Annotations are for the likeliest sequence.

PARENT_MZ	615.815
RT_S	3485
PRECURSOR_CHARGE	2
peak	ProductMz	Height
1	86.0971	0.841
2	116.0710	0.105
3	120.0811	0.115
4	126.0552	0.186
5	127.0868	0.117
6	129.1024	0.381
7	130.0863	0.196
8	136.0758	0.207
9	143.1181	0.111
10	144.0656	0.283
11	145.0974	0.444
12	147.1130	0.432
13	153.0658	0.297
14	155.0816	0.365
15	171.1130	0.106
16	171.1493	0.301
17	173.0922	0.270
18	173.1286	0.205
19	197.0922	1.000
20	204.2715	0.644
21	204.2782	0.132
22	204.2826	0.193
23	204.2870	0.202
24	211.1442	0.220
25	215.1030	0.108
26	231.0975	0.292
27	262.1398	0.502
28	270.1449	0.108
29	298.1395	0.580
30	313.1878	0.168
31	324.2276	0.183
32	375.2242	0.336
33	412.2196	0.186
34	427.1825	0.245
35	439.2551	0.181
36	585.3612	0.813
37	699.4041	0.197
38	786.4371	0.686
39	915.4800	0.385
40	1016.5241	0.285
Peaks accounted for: {"immonium L/I": 86.0971, "a1": 116.0710, "y1-H2O": 129.1024, "y1-NH3": 130.0863, "b1": 144.0656, "AT-CO internal": 145.0974, "y1": 147.1130, "AT-H2O internal": 155.0816, "AT internal": 173.0922, "b2-H2O": 197.0922, "PL internal": 211.1442, "b2": 215.1030, "TE internal": 231.0975, "y2": 262.1398, "b3-H2O": 298.1395, "PLL internal": 324.2276, "y3": 375.2242, "SNPL internal": 412.2196, "b4-H2O": 427.1825, "PLLD internal": 439.2551, "y5": 585.3612, "y6": 699.4041, "y7": 786.4371, "y8": 915.4800, "y9": 1016.5241}
Likeliest peptide: [Acetyl]-TATESNPLLDK
Est. probability: 0.99
Chemical formula: C52H87N13O21
Theoretical neutral mass: 1229.6139 Da
Bond coverage: 9 of 10
Order taken from the database: P7-L8

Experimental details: Enzymatic digestion was performed using trypsin. Instrument = Q Exactive.